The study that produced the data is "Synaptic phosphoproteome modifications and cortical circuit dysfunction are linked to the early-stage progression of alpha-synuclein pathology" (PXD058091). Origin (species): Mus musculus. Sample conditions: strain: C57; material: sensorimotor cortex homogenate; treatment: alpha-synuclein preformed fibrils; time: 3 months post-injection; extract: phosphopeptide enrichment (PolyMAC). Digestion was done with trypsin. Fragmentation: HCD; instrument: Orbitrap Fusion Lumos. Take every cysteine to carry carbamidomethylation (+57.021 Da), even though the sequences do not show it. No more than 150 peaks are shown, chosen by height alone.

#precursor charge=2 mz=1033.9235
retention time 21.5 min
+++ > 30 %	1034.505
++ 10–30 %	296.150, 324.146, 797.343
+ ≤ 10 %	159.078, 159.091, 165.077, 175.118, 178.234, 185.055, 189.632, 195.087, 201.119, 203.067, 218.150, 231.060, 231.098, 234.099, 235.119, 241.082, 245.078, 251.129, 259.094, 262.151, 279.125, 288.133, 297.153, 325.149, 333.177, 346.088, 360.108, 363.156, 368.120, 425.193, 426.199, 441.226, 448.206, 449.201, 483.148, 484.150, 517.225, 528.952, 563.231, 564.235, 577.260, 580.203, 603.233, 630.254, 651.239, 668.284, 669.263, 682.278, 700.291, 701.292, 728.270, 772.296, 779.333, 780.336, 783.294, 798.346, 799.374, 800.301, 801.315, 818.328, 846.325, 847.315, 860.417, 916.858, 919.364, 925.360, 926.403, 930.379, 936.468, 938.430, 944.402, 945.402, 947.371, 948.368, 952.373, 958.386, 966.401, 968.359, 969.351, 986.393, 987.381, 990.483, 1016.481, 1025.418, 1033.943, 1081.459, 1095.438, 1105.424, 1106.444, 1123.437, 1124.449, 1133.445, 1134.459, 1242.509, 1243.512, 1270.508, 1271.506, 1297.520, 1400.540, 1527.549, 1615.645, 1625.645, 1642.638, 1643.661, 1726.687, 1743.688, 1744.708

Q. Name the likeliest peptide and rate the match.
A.
* HWTGADCGTHFPHN(+0.98)DDAK 99%

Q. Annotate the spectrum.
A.
* 218.150 = y2
* 333.177 = y3
* 448.206 = y4
* 563.231 = y5
* 700.291 = y6
* 797.343 = y7
* 324.146 = b2
* 425.193 = b3
* 668.284 = b6
* 1123.437 = b10
* 1270.508 = b11
* 925.360 = b16^2
* 682.278 = y6-18
* 779.333 = y7-18
* 926.403 = y8-18
* 1726.687 = y16-17
* 1105.424 = b10-18
* 801.315 = b14-18^2
* 296.150 = a2
* 1095.438 = a10
* 1242.509 = a11
* 1025.418 = prec-17^2
* 159.078 = int(TG)
* 203.067 = int(N(+0.98)D-28)
* 231.060 = int(N(+0.98)D)
* 235.119 = int(PH)
* 288.133 = int(WT)
* 346.088 = int(N(+0.98)DD)
* 368.120 = int(HN(+0.98)D)
* 483.148 = int(HN(+0.98)DD)
* 580.203 = int(PHN(+0.98)DD)
* 651.239 = int(PHN(+0.98)DDA)
* 159.091 = imm(W)
* 297.153 = a2 13C
* 325.149 = b2 13C
* 484.150 = int(HN(+0.98)DD) 13C
* 564.235 = y5 13C
* 701.292 = y6 13C
* 780.336 = y7-18 13C
* 798.346 = y7 13C
* 1124.449 = b10 13C
* 1243.512 = a11 13C
* 1271.506 = b11 13C

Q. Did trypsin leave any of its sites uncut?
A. No missed cleavages.